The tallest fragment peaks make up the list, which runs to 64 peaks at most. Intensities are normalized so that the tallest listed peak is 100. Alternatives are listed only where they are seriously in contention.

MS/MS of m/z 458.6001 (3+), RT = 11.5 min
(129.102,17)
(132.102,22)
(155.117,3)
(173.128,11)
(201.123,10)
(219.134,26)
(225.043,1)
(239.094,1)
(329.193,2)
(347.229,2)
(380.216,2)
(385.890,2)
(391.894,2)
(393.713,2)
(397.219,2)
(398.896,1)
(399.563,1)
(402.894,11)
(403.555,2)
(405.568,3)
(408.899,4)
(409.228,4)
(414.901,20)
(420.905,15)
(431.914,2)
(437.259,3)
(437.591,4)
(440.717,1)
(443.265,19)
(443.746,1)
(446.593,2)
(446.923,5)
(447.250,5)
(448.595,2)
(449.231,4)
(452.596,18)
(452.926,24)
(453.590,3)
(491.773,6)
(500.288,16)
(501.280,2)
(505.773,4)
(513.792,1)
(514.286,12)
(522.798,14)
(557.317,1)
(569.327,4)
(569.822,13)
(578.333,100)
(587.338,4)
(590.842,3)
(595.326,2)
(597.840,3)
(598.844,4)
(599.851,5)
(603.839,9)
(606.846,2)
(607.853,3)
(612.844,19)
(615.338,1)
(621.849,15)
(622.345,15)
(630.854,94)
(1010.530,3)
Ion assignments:
132.102 y_1 +L
219.134 y_2 +S
347.229 y_3 +K
437.259 y_7(2+)
501.280 b_4
329.193 b_5(2+) +R
393.713 b_6(2+) +E
514.286 b_8(2+) +QI
578.333 b_9(2+) +K
621.849 b_10(2+) +S
201.123 y_2-H2O
449.231 b_7-NH3(2+)
1010.530 b_8-NH3
505.773 b_8-NH3(2+)
569.327 b_9-H2O(2+)
569.822 b_9-NH3(2+)
612.844 b_10-H2O(2+)
452.596 precursor-H2O(3+)
452.926 precursor-NH3(3+)
622.345 b_10(2+) isotope
Hits: {"KSREREQIKSL": "confident, 99%"}
Mods: none
Formula: C57H104N20O19
Calculated monoisotopic mass: 1372.7787 Da
Explained intensity: 49%
Cleavages seen: 6 of 10
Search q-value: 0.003
Organism: Homo sapiens
Precursor neutral mass: 1372.778 Da
Specificity: one end was not made by the enzyme
Stretches of unproven order: K1-E4, Q7-I8

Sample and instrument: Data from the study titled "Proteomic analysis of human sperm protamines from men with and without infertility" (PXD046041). Species of origin: Homo sapiens. Experimental condition: material: sperm; extract: acid-extracted protamines, gel bands of protamine 1 and 2. The enzyme used for digestion was chymotrypsin. Run on Orbitrap Fusion Lumos.